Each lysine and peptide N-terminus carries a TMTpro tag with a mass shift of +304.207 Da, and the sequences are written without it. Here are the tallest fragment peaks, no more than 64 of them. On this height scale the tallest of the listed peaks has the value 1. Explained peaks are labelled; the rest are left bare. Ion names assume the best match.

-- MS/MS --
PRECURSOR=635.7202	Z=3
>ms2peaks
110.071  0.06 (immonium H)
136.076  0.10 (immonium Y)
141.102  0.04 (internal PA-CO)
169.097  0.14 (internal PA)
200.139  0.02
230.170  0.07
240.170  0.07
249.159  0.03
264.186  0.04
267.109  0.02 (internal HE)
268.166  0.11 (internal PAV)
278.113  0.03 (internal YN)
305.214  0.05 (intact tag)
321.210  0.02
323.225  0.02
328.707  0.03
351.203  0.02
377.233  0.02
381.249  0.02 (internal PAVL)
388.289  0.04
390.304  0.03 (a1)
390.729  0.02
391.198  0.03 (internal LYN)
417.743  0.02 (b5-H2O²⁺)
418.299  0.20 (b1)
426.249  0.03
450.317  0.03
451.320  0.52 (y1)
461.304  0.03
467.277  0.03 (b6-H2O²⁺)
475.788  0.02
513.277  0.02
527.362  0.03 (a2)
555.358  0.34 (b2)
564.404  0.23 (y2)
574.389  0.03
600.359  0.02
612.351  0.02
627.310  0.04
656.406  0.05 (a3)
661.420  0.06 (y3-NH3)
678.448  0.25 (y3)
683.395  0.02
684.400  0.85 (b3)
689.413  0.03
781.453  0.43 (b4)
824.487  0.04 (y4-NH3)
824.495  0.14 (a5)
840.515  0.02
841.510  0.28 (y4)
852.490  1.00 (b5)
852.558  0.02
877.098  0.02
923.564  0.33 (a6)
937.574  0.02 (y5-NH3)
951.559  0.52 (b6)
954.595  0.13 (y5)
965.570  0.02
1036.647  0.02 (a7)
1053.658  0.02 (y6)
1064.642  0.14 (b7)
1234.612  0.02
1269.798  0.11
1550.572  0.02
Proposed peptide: LHEPAVLYNLK
Certainty: 99%
PTMs: only the fixed ones
Calculated mass: 1904.1381 Da
Explained intensity: 87%
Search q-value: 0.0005
Neutral mass: 1904.139 Da
Stretches of unproven order: none

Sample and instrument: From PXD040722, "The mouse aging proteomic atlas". The biological material was derived from Mus musculus. The peptides come from proteins digested with trypsin. Data were collected on Orbitrap Fusion Lumos.